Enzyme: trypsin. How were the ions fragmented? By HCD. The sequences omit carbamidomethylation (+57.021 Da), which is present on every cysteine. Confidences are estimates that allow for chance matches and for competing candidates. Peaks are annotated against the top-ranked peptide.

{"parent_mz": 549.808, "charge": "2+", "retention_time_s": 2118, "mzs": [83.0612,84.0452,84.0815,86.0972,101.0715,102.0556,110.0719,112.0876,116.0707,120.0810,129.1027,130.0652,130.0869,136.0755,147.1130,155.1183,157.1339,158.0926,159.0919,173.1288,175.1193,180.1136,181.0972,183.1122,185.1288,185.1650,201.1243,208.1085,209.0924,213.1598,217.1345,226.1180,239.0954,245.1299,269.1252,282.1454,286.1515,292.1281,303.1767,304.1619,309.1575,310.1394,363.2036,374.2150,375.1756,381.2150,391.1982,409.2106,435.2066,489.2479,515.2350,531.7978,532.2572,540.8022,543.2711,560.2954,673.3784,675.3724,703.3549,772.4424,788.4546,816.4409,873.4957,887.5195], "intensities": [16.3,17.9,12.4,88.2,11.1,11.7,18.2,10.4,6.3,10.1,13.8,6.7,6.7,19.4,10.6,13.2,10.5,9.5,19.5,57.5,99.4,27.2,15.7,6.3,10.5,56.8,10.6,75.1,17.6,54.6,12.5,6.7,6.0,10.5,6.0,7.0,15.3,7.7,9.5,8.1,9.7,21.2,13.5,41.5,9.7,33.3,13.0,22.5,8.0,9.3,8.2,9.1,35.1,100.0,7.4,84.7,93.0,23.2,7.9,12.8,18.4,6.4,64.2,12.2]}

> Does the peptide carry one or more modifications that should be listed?
No reportable modification.

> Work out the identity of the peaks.
84.05 imm(Q-NH3)
86.10 imm(L/I)
101.07 a1
112.09 imm(R-NH3)
158.09 y1-NH3
159.09 imm(W)
173.13 int TV-CO
175.12 y1
183.11 int TV-H2O
185.17 int VL-CO
201.12 int TV
208.11 b2-H2O
209.09 b2-NH3
213.16 int VL
226.12 b2
286.15 y2-NH3
303.18 y2
309.16 b3-H2O
310.14 b3-NH3
374.22 y3
409.21 b4-NH3
540.80 prec-H2O²⁺
543.27 y4-NH3
560.30 y4
673.38 y5
772.44 y6
873.50 y7

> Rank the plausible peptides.
QPTVLWAQR
Confidence in the match: 99%

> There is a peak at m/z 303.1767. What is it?
m/z 303.1767 is assigned as y2, that is, the last 2 residues (QR), charge 1+.

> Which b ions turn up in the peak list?
b2.